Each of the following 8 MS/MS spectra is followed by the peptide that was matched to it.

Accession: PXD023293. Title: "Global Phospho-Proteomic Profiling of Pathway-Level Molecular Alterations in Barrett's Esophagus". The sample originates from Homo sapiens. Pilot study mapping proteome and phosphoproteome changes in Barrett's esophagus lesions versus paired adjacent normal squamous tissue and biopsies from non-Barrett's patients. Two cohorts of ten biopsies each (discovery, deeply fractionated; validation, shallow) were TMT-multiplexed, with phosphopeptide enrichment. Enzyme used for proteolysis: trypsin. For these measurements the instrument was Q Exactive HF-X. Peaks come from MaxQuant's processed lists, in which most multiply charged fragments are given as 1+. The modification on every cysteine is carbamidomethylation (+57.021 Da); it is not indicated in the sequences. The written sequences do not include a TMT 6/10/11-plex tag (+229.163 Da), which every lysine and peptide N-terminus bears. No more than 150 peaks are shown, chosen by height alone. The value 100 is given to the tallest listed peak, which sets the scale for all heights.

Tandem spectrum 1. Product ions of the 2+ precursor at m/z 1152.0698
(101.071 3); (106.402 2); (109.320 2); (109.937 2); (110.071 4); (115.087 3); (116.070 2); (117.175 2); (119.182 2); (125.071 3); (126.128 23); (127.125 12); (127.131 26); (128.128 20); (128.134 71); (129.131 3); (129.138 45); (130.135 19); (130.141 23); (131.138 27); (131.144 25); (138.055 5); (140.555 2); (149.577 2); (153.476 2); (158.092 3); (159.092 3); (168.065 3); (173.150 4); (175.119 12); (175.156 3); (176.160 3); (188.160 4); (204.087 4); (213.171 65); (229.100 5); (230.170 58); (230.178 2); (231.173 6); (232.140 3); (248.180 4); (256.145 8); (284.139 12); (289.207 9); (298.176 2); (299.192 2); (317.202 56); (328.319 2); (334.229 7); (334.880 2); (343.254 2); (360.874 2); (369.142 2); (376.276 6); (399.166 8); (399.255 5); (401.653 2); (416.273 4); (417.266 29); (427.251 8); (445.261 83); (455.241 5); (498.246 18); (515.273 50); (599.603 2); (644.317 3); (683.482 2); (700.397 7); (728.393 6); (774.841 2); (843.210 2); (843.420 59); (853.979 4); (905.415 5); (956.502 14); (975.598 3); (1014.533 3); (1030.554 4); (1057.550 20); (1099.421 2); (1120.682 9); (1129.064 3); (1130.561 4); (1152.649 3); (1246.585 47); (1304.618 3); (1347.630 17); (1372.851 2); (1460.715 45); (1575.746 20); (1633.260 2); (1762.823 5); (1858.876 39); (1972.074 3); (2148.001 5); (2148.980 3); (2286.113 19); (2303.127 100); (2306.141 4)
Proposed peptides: {"SQPWDLTPMLSSSEPWGR": 0.99}
What each peak is: 2303.127 is precursor; 445.261 is b2; 128.134 is reporter ion; 843.420 is b5; 230.170 is cleaved tag; 317.202 is b1; 515.273 is y4; 1246.585 is y11; 1460.715 is y13; 129.138 is reporter ion; 1858.876 is y16; 417.266 is a2; 131.138 is reporter ion; 127.131 is reporter ion; 131.144 is reporter ion; 126.128 is reporter ion; 130.141 is reporter ion; 128.128 is reporter ion; 1057.550 is b7; 1575.746 is y14; 130.135 is reporter ion; 498.246 is y4-17; 1347.630 is y12; 956.502 is b6; 175.119 is y1; 127.125 is reporter ion; 284.139 is int PW; 289.207 is a1; 399.166 is int PWD; 427.251 is b2-18; 256.145 is int PW-28; 700.397 is a4; 728.393 is b4; 231.173 is cleaved tag iso1; 905.415 is y8; 229.100 is int PM; 101.071 is Imm-Q; 129.131 is reporter ion; 159.092 is Imm-W; 158.092 is y1-17; 644.317 is y5; 232.140 is y2

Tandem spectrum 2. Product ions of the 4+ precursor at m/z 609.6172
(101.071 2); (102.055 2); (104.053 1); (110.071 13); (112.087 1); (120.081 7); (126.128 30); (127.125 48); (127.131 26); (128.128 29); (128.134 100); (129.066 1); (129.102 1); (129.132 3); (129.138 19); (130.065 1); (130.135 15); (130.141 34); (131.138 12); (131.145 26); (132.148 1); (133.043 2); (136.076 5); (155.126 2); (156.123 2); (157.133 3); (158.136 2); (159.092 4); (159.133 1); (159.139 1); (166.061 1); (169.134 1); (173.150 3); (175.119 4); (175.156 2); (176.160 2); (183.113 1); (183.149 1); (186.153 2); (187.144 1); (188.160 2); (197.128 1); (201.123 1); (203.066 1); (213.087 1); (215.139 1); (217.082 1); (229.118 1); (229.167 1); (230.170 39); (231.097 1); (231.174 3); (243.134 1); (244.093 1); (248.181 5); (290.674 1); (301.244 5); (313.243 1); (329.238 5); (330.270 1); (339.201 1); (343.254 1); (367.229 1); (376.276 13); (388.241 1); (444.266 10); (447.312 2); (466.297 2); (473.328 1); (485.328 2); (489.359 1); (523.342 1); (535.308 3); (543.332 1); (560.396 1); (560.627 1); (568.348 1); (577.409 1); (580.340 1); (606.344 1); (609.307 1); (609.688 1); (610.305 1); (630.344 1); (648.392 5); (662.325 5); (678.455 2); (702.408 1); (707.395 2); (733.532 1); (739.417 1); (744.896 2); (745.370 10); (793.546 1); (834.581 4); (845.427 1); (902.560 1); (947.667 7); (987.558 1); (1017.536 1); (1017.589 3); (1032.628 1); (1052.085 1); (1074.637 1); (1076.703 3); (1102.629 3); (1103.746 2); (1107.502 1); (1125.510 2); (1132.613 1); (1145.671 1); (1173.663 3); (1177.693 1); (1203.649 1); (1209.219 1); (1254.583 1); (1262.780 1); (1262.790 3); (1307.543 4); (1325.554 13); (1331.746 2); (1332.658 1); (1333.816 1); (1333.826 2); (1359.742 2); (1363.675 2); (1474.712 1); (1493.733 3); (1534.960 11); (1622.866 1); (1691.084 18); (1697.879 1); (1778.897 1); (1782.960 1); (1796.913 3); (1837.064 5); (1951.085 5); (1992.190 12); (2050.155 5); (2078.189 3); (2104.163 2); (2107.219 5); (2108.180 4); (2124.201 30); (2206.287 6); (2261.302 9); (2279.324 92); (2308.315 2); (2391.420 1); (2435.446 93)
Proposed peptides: {"VDWDKAWEITKK": 0.99}
What each peak is: 128.134 is reporter ion; 2435.446 is precursor; 127.125 is reporter ion; 230.170 is cleaved tag; 130.141 is reporter ion; 126.128 is reporter ion; 128.128 is reporter ion; 127.131 is reporter ion; 131.145 is reporter ion; 129.138 is reporter ion; 1691.084 is y8; 130.135 is reporter ion; 376.276 is y1; 131.138 is reporter ion; 1992.190 is y10; 444.266 is b2; 745.370 is b4; 947.667 is y4; 329.238 is b1; 301.244 is a1; 2107.219 is y11; 834.581 is y3; 159.092 is Imm-W; 231.174 is cleaved tag iso1; 1102.629 is b5; 1173.663 is b6; 129.132 is reporter ion; 1262.790 is y6; 1076.703 is y5; 102.055 is Imm-E; 744.896 is b8^2; 1333.826 is y7; 1331.746 is a7; 1359.742 is b7; 733.532 is y2; 1145.671 is a6; 630.344 is b3; 1074.637 is a5; 132.148 is reporter ion iso1

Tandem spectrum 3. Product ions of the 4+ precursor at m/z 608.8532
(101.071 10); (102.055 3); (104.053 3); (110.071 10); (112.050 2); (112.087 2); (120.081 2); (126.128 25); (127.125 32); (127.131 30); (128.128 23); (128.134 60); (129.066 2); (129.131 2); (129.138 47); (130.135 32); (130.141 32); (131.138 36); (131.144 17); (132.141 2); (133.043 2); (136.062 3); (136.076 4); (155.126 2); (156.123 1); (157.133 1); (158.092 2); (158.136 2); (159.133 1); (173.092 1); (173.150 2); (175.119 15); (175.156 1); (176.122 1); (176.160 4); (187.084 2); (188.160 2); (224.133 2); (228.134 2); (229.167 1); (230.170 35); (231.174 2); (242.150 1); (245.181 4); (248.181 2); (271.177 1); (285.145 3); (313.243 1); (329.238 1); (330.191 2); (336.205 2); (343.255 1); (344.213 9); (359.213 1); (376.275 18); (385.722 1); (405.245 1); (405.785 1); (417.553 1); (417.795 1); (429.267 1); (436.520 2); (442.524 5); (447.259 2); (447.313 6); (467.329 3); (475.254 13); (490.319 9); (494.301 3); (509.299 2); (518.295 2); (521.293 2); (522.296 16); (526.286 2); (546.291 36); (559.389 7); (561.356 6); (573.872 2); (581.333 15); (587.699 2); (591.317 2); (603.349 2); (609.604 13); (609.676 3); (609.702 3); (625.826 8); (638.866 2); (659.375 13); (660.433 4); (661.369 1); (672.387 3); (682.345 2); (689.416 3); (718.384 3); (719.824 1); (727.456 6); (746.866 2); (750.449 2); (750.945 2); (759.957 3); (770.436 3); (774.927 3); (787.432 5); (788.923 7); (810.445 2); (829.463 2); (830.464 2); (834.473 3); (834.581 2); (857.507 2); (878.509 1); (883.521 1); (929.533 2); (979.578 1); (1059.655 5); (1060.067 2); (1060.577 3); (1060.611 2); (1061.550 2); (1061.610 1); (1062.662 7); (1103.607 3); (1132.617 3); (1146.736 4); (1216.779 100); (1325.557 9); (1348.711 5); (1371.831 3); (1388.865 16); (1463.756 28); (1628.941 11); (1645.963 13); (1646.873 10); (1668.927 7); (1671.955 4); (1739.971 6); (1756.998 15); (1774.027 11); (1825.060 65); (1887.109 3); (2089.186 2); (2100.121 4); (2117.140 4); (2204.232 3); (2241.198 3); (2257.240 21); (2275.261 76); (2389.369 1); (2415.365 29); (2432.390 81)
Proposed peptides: {"NMAIQQELEKEKQR": 0.99}
What each peak is: 2432.390 is precursor; 128.134 is reporter ion; 129.138 is reporter ion; 546.291 is b3; 131.138 is reporter ion; 230.170 is cleaved tag; 127.125 is reporter ion; 130.135 is reporter ion; 130.141 is reporter ion; 127.131 is reporter ion; 126.128 is reporter ion; 128.128 is reporter ion; 131.144 is reporter ion; 1388.865 is y7; 175.119 is y1; 1756.998 is y10-17; 1645.963 is y9; 659.375 is b4; 475.254 is b2; 1774.027 is y10; 1628.941 is y9-17; 101.071 is Imm-Q; 344.213 is b1; 787.432 is b5; 660.433 is y3; 1146.736 is y5; 1887.109 is y11; 1371.831 is y7-17; 102.055 is Imm-E; 104.053 is Imm-M; 231.174 is cleaved tag iso1; 573.872 is y5^2; 129.131 is reporter ion; 518.295 is a3; 132.141 is reporter ion iso1; 158.092 is y1-17; 447.259 is a2; 750.449 is y8-18^2; 2089.186 is y13; 112.087 is Imm-R-17; 750.945 is y8-18^2 iso1; 176.122 is y1 iso1; 878.509 is y10-18^2; 979.578 is y12^2

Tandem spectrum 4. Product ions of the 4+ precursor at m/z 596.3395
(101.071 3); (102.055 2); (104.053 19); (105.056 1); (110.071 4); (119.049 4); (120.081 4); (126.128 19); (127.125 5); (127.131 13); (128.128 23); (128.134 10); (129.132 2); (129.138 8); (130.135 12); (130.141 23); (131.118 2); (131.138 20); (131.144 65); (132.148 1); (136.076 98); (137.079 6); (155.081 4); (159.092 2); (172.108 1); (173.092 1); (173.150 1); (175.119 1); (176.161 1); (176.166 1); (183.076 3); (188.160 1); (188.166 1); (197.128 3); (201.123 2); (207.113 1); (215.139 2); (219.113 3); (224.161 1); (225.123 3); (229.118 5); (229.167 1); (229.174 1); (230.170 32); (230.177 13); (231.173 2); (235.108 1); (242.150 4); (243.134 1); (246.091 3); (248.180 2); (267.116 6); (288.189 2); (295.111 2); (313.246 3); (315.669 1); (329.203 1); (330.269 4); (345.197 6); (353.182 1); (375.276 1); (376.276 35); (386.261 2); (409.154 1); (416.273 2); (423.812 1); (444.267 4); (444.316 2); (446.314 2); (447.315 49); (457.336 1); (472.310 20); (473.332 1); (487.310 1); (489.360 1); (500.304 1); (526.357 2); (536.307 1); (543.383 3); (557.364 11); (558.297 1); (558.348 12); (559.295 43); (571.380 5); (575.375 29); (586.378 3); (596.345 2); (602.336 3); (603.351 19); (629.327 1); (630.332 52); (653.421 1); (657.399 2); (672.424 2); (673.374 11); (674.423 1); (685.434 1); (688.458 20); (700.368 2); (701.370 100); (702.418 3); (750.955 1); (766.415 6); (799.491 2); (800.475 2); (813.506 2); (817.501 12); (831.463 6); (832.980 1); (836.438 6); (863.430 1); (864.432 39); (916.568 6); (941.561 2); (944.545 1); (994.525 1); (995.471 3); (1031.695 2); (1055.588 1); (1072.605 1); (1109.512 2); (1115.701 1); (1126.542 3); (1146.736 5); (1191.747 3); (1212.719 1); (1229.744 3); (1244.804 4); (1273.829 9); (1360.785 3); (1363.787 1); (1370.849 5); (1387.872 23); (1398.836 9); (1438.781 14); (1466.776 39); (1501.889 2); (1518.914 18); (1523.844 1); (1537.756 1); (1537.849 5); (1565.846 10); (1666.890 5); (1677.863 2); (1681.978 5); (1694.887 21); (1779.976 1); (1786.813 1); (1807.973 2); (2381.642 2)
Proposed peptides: {"DVDAAYMNKVELQAK": 0.99}
What each peak is: 701.370 is b5; 136.076 is Imm-Y; 131.144 is reporter ion; 630.332 is b4; 447.315 is y2; 559.295 is b3; 864.432 is b6; 1466.776 is b9; 376.276 is y1; 230.170 is cleaved tag; 575.375 is y3; 128.128 is reporter ion; 130.141 is reporter ion; 1387.872 is y8; 1694.887 is b11; 131.138 is reporter ion; 688.458 is y4; 472.310 is int NK; 104.053 is Imm-M; 126.128 is reporter ion; 603.351 is int MNK; 1518.914 is y9; 1438.781 is a9; 127.131 is reporter ion; 558.348 is y3-17; 130.135 is reporter ion; 817.501 is y5; 557.364 is y3-18; 673.374 is a5; 128.134 is reporter ion; 1565.846 is b10; 1273.829 is y7; 129.138 is reporter ion; 836.438 is a6; 345.197 is b1; 766.415 is int YMNK; 267.116 is int YM-28; 137.079 is Imm-Y iso1; 916.568 is y6; 127.125 is reporter ion; 1537.849 is a10; 229.118 is int VE; 1666.890 is a11; 571.380 is int NKV; 1681.978 is y10; 1370.849 is y8-17; 444.267 is b2; 242.150 is int LQ; 246.091 is int MN; 101.071 is Imm-Q; 586.378 is int KVE; 702.418 is int MNKV; 225.123 is int EL-18; 995.471 is b7; 602.336 is a4; 799.491 is y5-18; 102.055 is Imm-E; 201.123 is int VE-28; 295.111 is int YM; 1501.889 is y9-17; 444.316 is int NK-28; 215.139 is int EL-28; 800.475 is y5-17; 1677.863 is b11-17; 1807.973 is b12; 416.273 is a2; 288.189 is y3^2; 129.132 is reporter ion; 231.173 is cleaved tag iso1; 596.345 is precursor^4; 1109.512 is b8; 685.434 is y8-18^2; 457.336 is int KV; 1779.976 is a12; 832.980 is y10-17^2; 207.113 is int AY-28; 243.134 is int EL; 409.154 is int YMN; 224.161 is y2^2; 750.955 is y9-18^2; 132.148 is reporter ion iso1; 235.108 is int AY; 105.056 is Imm-M iso1

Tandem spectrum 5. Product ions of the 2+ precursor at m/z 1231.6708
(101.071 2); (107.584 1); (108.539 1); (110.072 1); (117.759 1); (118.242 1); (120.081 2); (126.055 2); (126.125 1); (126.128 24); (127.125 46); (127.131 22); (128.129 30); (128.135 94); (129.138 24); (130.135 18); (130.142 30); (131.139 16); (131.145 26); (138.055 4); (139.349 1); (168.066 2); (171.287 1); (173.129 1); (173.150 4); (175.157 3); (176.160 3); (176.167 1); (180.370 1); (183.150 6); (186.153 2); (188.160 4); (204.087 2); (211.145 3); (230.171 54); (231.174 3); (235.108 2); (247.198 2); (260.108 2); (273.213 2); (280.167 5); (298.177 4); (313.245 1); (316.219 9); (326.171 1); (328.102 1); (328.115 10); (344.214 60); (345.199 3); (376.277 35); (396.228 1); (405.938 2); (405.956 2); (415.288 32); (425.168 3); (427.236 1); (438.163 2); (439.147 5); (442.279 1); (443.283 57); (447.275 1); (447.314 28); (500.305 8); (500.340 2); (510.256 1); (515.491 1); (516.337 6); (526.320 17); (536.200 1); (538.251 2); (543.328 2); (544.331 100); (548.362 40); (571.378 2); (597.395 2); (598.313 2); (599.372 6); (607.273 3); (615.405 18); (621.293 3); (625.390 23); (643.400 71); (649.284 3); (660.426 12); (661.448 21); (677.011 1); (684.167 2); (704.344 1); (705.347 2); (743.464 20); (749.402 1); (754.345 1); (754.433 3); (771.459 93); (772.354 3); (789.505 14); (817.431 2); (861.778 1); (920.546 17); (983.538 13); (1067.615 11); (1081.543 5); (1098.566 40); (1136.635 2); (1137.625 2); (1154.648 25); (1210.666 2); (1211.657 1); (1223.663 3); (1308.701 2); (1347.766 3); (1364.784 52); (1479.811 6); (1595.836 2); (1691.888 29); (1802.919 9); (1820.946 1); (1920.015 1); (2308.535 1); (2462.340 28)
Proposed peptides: {"NVTVQPDDPISFMQLTAK": 0.99}
What each peak is: 544.331 is b3; 128.135 is reporter ion; 771.459 is b5; 643.400 is b4; 344.214 is b1; 443.283 is b2; 230.171 is cleaved tag; 1364.784 is y10; 127.125 is reporter ion; 1098.566 is b8; 548.362 is y3; 376.277 is y1; 415.288 is a2; 130.142 is reporter ion; 128.129 is reporter ion; 1691.888 is y13; 2462.340 is precursor; 447.314 is y2; 131.145 is reporter ion; 1154.648 is y8; 126.128 is reporter ion; 129.138 is reporter ion; 625.390 is b4-18; 127.131 is reporter ion; 661.448 is y4; 743.464 is a5; 130.135 is reporter ion; 615.405 is a4; 526.320 is b3-18; 920.546 is y6; 131.139 is reporter ion; 789.505 is y5; 983.538 is b7; 1067.615 is y7; 328.115 is int PDD; 1802.919 is y14-17; 316.219 is a1; 1479.811 is y11; 183.150 is int PI-28; 516.337 is a3; 280.167 is int PIS-18; 1081.543 is b8-17; 298.177 is int PIS; 1347.766 is y10-17; 754.433 is b5-17; 231.174 is cleaved tag iso1; 425.168 is int PDDP; 211.145 is int PI; 538.251 is int PDDPI; 120.081 is Imm-F; 260.108 is int MQ; 1136.635 is y8-18; 1308.701 is b10; 235.108 is int SF; 101.071 is Imm-Q; 326.171 is int DPI; 704.344 is int PISFMQ; 126.125 is reporter ion

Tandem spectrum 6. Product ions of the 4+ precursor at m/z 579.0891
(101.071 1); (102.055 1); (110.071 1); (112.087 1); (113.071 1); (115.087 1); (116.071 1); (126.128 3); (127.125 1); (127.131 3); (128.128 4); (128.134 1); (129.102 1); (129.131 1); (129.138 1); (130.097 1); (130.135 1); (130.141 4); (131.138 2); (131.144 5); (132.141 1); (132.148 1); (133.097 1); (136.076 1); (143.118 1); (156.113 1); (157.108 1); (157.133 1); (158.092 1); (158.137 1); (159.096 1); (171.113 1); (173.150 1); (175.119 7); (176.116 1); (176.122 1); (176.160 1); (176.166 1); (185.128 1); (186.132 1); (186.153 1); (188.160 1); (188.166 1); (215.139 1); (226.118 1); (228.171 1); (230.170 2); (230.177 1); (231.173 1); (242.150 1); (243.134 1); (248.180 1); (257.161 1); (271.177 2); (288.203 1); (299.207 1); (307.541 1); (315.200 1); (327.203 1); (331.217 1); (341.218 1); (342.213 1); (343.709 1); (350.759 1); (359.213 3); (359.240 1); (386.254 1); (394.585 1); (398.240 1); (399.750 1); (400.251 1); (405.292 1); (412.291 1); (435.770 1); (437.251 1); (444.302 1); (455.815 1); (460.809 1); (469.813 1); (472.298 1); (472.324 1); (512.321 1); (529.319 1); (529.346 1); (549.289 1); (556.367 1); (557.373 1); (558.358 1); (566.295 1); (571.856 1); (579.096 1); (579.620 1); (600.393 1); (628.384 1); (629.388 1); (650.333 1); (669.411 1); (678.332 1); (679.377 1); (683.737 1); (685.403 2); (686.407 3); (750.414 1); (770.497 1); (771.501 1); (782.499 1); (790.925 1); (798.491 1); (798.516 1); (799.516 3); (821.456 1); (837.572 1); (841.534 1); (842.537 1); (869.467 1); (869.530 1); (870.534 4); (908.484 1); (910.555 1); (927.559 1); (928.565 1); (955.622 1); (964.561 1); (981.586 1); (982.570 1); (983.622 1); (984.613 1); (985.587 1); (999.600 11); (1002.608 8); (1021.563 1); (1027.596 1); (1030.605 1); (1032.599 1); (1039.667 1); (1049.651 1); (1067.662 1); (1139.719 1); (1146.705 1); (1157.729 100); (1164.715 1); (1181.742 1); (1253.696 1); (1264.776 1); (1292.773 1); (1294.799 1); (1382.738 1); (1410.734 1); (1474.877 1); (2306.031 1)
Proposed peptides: {"EALSNKVDELAHFLLR": 0.90}
What each peak is: 175.119 is y1; 131.144 is reporter ion; 130.141 is reporter ion; 128.128 is reporter ion; 127.131 is reporter ion; 126.128 is reporter ion; 359.213 is b1; 230.170 is cleaved tag; 685.403 is y5; 271.177 is y2-17; 131.138 is reporter ion; 130.135 is reporter ion; 128.134 is reporter ion; 331.217 is a1; 869.530 is y7; 158.092 is y1-17; 129.138 is reporter ion; 176.122 is y1 iso1; 127.125 is reporter ion; 129.131 is reporter ion; 112.087 is Imm-R-17; 231.173 is cleaved tag iso1; 288.203 is y2; 132.148 is reporter ion iso1; 102.055 is Imm-E; 157.108 is y1-18; 110.071 is Imm-H; 159.096 is y1-17 iso1; 132.141 is reporter ion iso1

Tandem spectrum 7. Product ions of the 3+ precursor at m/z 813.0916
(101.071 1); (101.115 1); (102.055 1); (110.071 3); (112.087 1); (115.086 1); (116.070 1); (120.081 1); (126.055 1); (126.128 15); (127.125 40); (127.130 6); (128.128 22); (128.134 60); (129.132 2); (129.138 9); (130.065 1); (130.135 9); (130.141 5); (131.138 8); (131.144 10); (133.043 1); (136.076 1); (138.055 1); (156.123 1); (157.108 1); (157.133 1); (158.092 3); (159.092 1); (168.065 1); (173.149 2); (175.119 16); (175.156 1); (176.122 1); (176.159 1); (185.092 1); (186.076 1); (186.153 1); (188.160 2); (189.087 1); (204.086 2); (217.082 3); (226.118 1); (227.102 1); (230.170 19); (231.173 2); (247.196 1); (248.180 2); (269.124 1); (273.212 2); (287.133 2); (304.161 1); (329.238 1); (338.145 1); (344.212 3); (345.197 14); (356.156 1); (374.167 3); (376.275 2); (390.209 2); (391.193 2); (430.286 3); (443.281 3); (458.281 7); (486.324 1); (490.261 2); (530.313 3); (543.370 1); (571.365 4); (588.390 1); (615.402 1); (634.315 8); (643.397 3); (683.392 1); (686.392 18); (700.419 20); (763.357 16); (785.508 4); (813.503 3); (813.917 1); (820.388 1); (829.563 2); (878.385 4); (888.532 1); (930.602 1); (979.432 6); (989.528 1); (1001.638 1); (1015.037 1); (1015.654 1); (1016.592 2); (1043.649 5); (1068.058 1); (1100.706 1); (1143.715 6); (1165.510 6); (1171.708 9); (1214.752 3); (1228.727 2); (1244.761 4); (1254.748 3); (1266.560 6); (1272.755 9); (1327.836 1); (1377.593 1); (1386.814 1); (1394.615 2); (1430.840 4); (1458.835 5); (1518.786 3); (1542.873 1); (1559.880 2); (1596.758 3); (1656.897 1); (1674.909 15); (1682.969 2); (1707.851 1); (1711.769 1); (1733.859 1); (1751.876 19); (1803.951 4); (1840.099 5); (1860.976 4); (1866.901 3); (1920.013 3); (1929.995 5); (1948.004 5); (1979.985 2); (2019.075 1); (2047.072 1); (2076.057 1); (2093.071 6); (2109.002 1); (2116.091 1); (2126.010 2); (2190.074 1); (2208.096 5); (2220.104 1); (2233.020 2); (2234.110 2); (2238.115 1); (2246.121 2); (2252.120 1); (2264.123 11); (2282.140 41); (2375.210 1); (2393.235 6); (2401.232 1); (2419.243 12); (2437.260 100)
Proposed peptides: {"DLIDKQTWTDEGSVSER": 0.99}
What each peak is: 2437.260 is precursor; 128.134 is reporter ion; 127.125 is reporter ion; 128.128 is reporter ion; 230.170 is cleaved tag; 1751.876 is y13; 686.392 is b4; 763.357 is y7; 175.119 is y1; 1674.909 is b10; 126.128 is reporter ion; 345.197 is b1; 131.144 is reporter ion; 129.138 is reporter ion; 130.135 is reporter ion; 1272.755 is b7; 1171.708 is b6; 634.315 is y6; 131.138 is reporter ion; 458.281 is b2; 2093.071 is y16; 1165.510 is y10; 1266.560 is y11; 979.432 is y9; 127.130 is reporter ion; 1143.715 is a6; 1043.649 is b5; 130.141 is reporter ion; 1929.995 is b13-18; 1948.004 is b13; 1458.835 is b8; 1803.951 is b11; 1430.840 is a8; 571.365 is b3; 878.385 is y8; 1244.761 is a7; 1860.976 is b12; 1866.901 is y14; 1254.748 is b7-18; 217.082 is int TD; 1920.013 is a13; 374.167 is y3-17; 430.286 is a2; 158.092 is y1-17; 1559.880 is b9; 391.193 is y3; 1394.615 is y12; 1979.985 is y15; 129.132 is reporter ion; 2246.121 is b16-17; 231.173 is cleaved tag iso1; 287.133 is y2-17; 490.261 is y4; 1733.859 is y13-18; 112.087 is Imm-R-17; 159.092 is Imm-W; 543.370 is a3; 304.161 is y2; 189.087 is int TD-28; 176.122 is y1 iso1; 1656.897 is b10-18; 2047.072 is b14; 101.071 is Imm-Q; 1377.593 is y12-17; 2116.091 is b15-18; 102.055 is Imm-E; 157.108 is y1-18; 1015.654 is a5; 2076.057 is y16-17; 2019.075 is a14; 486.324 is int KQ; 1015.037 is b14-18^2

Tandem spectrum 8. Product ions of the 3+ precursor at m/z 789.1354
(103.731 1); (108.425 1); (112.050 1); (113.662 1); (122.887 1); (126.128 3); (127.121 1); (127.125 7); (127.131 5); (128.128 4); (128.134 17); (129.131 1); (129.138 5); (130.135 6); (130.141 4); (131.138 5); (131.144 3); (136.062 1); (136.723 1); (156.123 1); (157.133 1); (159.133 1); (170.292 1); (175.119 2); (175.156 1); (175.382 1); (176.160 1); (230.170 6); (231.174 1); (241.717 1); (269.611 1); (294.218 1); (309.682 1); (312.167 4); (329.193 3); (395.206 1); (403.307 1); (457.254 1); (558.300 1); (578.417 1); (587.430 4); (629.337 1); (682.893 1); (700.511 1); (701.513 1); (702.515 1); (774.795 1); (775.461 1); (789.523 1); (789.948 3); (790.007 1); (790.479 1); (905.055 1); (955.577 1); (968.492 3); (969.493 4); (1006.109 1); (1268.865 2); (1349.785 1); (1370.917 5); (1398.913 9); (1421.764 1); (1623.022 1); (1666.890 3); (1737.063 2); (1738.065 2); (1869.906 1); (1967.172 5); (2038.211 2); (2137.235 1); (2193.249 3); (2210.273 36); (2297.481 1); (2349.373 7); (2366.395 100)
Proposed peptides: {"KLPKNEPQNATGAPGR": 0.90}
What each peak is: 128.134 is reporter ion; 127.125 is reporter ion; 230.170 is cleaved tag; 130.135 is reporter ion; 131.138 is reporter ion; 127.131 is reporter ion; 129.138 is reporter ion; 312.167 is y3-17; 587.430 is b1; 128.128 is reporter ion; 130.141 is reporter ion; 126.128 is reporter ion; 131.144 is reporter ion; 968.492 is y10; 329.193 is y3; 1268.865 is b5; 1737.063 is b9; 1738.065 is b9 iso1; 175.119 is y1; 1623.022 is b8; 629.337 is y7; 231.174 is cleaved tag iso1; 457.254 is y5; 558.300 is y6; 129.131 is reporter ion; 127.121 is reporter ion; 294.218 is b1^2; 700.511 is b2